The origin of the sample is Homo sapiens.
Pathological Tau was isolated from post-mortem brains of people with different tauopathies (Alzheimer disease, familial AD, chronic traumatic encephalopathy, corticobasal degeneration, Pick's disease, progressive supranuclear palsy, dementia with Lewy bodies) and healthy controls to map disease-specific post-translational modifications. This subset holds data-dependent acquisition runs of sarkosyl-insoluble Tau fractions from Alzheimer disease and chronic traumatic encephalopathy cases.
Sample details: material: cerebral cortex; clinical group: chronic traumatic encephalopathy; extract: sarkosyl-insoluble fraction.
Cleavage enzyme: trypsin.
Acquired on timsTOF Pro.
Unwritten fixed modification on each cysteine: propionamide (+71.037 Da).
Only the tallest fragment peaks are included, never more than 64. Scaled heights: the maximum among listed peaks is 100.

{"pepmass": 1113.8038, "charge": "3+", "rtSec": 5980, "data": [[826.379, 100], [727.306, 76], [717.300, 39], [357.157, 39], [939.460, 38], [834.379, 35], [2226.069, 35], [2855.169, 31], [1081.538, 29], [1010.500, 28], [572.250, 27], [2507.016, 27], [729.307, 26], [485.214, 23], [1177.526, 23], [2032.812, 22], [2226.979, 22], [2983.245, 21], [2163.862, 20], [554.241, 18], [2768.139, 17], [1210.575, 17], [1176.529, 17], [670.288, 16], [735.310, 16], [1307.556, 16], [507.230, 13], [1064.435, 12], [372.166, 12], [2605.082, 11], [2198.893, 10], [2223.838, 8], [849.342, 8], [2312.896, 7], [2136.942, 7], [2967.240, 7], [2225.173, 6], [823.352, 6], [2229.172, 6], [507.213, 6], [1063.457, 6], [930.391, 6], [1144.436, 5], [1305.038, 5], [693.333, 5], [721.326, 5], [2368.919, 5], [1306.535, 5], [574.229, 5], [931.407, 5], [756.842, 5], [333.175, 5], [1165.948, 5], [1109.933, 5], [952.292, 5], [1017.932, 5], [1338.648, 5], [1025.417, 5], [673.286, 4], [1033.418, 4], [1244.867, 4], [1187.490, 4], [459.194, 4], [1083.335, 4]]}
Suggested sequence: (ac)-AGWQSYVDNLMCDGCCQEAAIVGYCDAK
Confidence in the match: near certain, 99%
Molecular formula: C140H211N37O48S5
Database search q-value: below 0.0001
From protein: Profilin-2 (PFN2, P35080)
Organism: Homo sapiens
Residues whose order the peaks leave open: A1-W3, D8-N9, C12-C15, D26-K28
Peak assignments: 333.18 = y(3)+, 357.16 = b(3)+, 372.17 = internal GWQ, 485.21 = b(4)+, 507.23 = y(4)+, 554.24 = b(5)-H2O+, 572.25 = b(5)+, 670.29 = y(5)+, 717.30 = b(6)-H2O+, 727.31 = y(6)+, 735.31 = b(6)+, 756.84 = y(13)++, 826.38 = y(7)+, 834.38 = b(7)+, 931.41 = b(8)-H2O+, 939.46 = y(8)+, 1010.50 = y(9)+, 1063.46 = b(9)+, 1081.54 = y(10)+, 1176.53 = b(10)+, 1177.53 = b(10)+ 13C, 1187.49 = y(20)-NH3++, 1210.58 = y(11)+, 1307.56 = b(11)+, 1338.65 = y(12)+, 2032.81 = y(17)+, 2163.86 = y(18)+, 2312.90 = b(19)-NH3+, 2605.08 = y(22)+, 2768.14 = y(23)+, 2855.17 = y(24)+, 2983.25 = y(25)+